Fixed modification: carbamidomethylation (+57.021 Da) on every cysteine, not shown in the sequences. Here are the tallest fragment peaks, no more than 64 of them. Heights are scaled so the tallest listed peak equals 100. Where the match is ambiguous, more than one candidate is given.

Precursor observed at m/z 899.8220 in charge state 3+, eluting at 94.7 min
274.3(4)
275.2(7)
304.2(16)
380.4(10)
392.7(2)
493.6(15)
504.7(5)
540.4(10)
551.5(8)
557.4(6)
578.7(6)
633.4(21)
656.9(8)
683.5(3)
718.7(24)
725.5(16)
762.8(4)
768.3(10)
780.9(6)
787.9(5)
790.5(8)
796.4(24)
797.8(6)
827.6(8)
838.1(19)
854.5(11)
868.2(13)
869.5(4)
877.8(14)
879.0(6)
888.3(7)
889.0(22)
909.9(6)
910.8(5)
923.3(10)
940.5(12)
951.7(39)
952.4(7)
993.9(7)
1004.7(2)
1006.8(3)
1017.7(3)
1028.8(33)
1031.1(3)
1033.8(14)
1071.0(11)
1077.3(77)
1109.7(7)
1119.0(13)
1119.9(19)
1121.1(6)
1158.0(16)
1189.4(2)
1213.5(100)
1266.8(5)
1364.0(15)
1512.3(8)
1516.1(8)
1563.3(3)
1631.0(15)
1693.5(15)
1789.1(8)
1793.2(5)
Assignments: y2 at 274.3; y5 at 633.4; y6 at 762.8; y7 at 877.8; y9 at 1119.0; y15 at 1789.1; y16²⁺ at 951.7; b3 at 304.2; b6 at 683.5; b7 at 796.4; b9 at 1006.8; b10 at 1119.9; b11 at 1266.8; b10 iso1 at 1121.1
Possible identities:
1. DSTIEHLLPIFLSLLKDEFPDVR, secure
Monoisotopic mass: 2696.4425 Da; Precursor mass error: +0.6 ppm; Intensity explained: 22%; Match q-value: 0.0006; Species: Arabidopsis thaliana; Neutral mass: 2696.444 Da; Residues the ladder does not order: D1-T3, I4-H6, L12-L14, L15-K16, F19-D21, V22-R23

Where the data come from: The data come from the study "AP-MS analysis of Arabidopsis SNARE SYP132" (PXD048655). The material is from Arabidopsis thaliana. The sample: material: plasma membrane fraction, GFP-trap co-immunoprecipitate. Protease: trypsin. How were the spectra acquired? On LTQ Orbitrap Elite, using CID. Expect fragment mass errors of up to 0.5 m/z.